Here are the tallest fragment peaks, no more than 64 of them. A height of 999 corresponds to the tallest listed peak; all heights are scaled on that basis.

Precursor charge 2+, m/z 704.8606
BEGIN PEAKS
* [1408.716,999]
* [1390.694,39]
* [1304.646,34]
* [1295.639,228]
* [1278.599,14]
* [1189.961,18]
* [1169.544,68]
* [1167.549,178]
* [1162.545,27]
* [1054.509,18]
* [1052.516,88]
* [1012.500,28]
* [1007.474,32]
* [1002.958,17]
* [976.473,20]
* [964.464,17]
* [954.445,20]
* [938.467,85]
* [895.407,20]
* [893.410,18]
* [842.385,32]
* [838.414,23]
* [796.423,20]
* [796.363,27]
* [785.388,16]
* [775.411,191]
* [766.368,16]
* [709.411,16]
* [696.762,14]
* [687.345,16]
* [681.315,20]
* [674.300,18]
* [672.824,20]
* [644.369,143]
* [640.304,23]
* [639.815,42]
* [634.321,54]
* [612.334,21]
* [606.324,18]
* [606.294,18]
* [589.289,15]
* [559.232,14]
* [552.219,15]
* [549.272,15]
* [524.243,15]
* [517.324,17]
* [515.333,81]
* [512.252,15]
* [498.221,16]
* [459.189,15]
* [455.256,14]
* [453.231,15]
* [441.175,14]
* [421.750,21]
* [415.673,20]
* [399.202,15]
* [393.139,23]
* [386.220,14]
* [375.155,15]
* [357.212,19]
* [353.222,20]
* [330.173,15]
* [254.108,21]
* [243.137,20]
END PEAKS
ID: LKDNYMEILNR (prob. 99%)
Elemental formula: C61H101N17O19S
Monoisotopic mass: 1407.7180 Da
Precursor mass error: -8.1 ppm
Matched intensity: 69%
Fragment matches: 357.212 is b3, 393.139 is int. DNY, 515.333 is y4, 606.324 is a5, 634.321 is b5, 639.815 is y10-NH3++, 644.369 is y5, 775.411 is y6, 938.467 is y7, 1007.474 is b8, 1052.516 is y8, 1167.549 is y9, 1278.599 is y10-NH3, 1295.639 is y10, 1408.716 is precursor

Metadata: Organism(s): Mus musculus. Conditions of this sample: material: sperm from caudal epididymis; time: 8 weeks old; multiplexed genotypes: Tmem232 knockout and wild type. Digestion was done with trypsin. The peptides were measured on timsTOF Pro. Fragments with a clear isotope pattern were recalculated as singly charged ions.